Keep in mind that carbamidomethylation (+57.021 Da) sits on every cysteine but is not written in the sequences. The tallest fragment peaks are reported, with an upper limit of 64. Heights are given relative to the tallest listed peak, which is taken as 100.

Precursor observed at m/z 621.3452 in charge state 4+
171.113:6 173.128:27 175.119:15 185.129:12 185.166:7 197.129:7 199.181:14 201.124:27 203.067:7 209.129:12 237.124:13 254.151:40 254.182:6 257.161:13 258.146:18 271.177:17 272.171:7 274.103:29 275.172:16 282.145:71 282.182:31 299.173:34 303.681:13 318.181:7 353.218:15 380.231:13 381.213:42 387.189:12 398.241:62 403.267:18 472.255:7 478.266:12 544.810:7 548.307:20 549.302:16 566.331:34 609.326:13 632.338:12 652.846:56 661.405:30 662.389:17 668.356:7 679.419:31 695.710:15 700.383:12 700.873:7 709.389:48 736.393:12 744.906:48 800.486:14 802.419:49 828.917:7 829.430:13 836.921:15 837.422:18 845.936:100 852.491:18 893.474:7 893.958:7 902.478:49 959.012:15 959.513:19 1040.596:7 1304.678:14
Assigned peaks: none made
Likeliest peptide: unidentified
Measured neutral mass: 2481.352 Da

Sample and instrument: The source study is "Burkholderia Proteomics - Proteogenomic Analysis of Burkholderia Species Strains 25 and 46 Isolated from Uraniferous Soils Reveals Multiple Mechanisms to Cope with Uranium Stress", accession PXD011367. The sample under study is from Burkholderia sp. H5.7(2011). Recorded for this sample: strain: SRS-46; genome: SAMN08567954; material: cells; treatment: untreated (no uranium); dose: 0 µM uranium; time: 1 day; medium: 4 M medium with 0.04% yeast extract. The digest was prepared with trypsin. Data acquired on Q Exactive.